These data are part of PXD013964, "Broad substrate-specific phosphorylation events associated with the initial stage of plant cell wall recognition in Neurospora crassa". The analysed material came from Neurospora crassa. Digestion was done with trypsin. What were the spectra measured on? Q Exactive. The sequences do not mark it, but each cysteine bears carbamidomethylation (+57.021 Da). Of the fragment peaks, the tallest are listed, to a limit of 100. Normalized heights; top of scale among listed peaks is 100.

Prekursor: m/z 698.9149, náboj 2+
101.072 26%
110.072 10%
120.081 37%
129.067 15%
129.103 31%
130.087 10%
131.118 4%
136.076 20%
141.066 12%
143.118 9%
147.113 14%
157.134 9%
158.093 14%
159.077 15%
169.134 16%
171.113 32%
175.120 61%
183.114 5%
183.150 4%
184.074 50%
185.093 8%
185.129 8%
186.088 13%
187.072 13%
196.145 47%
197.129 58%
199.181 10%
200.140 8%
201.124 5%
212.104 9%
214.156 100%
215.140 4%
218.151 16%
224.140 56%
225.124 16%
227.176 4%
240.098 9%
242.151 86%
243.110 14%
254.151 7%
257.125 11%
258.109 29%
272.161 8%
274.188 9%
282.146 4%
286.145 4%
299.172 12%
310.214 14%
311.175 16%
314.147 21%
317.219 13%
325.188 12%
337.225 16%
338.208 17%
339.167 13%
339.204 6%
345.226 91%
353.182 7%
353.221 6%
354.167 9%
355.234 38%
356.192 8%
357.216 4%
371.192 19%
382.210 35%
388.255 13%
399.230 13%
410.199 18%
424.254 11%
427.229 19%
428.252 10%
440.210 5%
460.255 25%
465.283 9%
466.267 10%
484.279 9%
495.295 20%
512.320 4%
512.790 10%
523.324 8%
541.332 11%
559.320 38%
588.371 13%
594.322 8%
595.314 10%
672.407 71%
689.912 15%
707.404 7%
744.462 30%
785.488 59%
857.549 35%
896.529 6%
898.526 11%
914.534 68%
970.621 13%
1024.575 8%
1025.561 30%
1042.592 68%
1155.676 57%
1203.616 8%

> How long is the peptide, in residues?
The peptide has 12 residues.

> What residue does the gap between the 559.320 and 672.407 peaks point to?
They sit 113.087 apart, and that matches leucine or isoleucine (L/I) (residue mass 113.084).

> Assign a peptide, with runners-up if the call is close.
QLIQEIIVDAVR
Match probability: 99%

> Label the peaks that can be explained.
{"a1+": 101.072, "int AV-CO": 143.118, "y1-NH3+": 158.093, "int DA-CO": 159.077, "int AV": 171.113, "y1+": 175.120, "int DA": 187.072, "int LI-CO": 199.181, "a2+": 214.156, "b2-H2O+": 224.140, "b2-NH3+": 225.124, "int LI": 227.176, "int QE-H2O": 240.098, "b2+": 242.151, "int QE": 258.109, "y2+": 274.188, "b3-H2O+": 337.225, "b3-NH3+": 338.208, "y3+": 345.226, "int IQE-H2O": 353.182, "b3+": 355.234, "int IQE": 371.192, "y4+": 460.255, "b4-H2O+": 465.283, "b4-NH3+": 466.267, "int LIQE": 484.279, "y9-H2O++": 512.790, "y5+": 559.320, "b5-H2O+": 594.322, "b5-NH3+": 595.314, "y6+": 672.407, "parent-H2O++": 689.912, "b6-H2O+": 707.404, "y7+": 785.488, "y8-H2O+": 896.529, "y8+": 914.534, "y9-H2O+": 1024.575, "y9-NH3+": 1025.561, "y9+": 1042.592, "y10+": 1155.676}

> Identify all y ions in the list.
y1, y2, y3, y4, y5, y6, y7, y8, y9 and y10.